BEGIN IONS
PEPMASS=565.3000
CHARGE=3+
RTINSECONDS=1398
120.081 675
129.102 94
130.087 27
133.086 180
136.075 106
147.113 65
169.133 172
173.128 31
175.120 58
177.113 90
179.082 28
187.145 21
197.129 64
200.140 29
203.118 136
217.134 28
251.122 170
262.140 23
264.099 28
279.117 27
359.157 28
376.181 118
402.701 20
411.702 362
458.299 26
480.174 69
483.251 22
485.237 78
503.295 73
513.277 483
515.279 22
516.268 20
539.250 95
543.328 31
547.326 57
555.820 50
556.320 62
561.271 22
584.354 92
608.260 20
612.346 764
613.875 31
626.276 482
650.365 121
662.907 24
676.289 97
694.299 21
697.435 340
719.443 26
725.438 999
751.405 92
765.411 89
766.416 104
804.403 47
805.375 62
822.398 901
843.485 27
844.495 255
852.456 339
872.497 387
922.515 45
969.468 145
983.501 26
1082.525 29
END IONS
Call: RLN(+0.98)QVIFPVSYNDK
Match probability: 50%
Alternatives: RLNQ(+0.98)VIFPVSYNDK (50%)
The fragments leave the site open.
Measured neutral mass: 1692.878 Da
Assigned peaks (best match): Imm-F at 120.081, y1-H2O at 129.102, y1-NH3 at 130.087, Imm-Y at 136.075, y1 at 147.113, internal PV-CO at 169.133, internal PV at 197.129, y2 at 262.140, y3-NH3 at 359.157, y3 at 376.181, y7-H2O++ at 402.701, y7++ at 411.702, internal SYND at 480.174, y8++ at 485.237, b4 at 513.277, y4 at 539.250, a5 at 584.354, b5 at 612.346, y5 at 626.276, internal PVSYND at 676.289, y7-NH3 at 805.375, y7 at 822.398, b7 at 872.497, y8 at 969.468

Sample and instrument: Source organism: Homo sapiens. Sample conditions: run type: fraction series; strain: HEK293; material: cells; fraction: 18. Digestion was done with trypsin. How were the ions fragmented? By HCD.